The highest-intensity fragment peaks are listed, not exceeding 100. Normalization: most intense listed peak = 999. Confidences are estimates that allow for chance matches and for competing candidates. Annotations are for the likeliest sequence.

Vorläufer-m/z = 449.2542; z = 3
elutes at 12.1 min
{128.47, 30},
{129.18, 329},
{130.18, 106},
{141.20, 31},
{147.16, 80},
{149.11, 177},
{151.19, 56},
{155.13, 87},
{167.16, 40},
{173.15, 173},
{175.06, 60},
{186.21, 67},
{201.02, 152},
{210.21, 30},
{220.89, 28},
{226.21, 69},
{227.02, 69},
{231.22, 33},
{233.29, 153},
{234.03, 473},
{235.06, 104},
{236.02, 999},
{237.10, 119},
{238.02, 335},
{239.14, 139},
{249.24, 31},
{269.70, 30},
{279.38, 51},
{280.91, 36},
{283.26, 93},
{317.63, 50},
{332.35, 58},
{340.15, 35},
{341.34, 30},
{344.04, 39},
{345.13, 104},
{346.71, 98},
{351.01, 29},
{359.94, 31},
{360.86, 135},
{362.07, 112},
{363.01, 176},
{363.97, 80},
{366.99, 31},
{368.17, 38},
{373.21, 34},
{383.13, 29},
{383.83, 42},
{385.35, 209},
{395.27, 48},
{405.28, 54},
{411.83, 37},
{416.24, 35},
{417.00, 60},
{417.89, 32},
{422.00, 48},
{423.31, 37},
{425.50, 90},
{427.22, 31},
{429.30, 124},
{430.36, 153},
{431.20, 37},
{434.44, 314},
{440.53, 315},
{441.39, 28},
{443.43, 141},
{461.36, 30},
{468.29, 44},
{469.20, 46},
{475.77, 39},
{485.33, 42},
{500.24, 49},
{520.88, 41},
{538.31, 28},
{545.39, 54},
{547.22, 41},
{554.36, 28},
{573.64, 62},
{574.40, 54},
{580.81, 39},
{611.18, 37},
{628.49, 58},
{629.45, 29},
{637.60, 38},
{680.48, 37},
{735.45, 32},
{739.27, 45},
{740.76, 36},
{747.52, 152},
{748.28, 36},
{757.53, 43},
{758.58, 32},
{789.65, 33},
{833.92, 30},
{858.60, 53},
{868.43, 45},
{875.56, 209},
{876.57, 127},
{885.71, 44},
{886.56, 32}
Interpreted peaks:
147.16	y1+ +K
332.35	y3+ +GK
429.30	y4+ +P
628.49	y6+ +AQ
757.53	y7+ +E
201.02	b2+ +AE
461.36	b4+ +FI
129.18	y1-H2O+
434.44	y8-H2O++
173.15	a2+
629.45	y6+ isotope
Best hit: AEFIKEAQPGKK
P(correct): 99%
Lower-ranked matches: none close
Modified residues: none; Calculated mass: 1344.7402 Da; Precursor mass error: +0.5 ppm; Bond coverage: 7 of 11; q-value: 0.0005; Protein: Chitinase-3-like protein 1 (CHI3L1, P36222); Location: 159-170; Species: Homo sapiens; Precursor neutral mass: 1344.741 Da

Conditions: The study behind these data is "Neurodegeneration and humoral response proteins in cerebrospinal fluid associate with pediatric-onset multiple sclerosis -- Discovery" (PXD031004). Biological source: Homo sapiens. Sample conditions: material: cerebrospinal fluid; time: first demyelinating attack. The proteins underwent trypsin digestion. Analysis was carried out on Orbitrap Fusion. Low-resolution MS/MS; allow 0.5 m/z on fragment masses.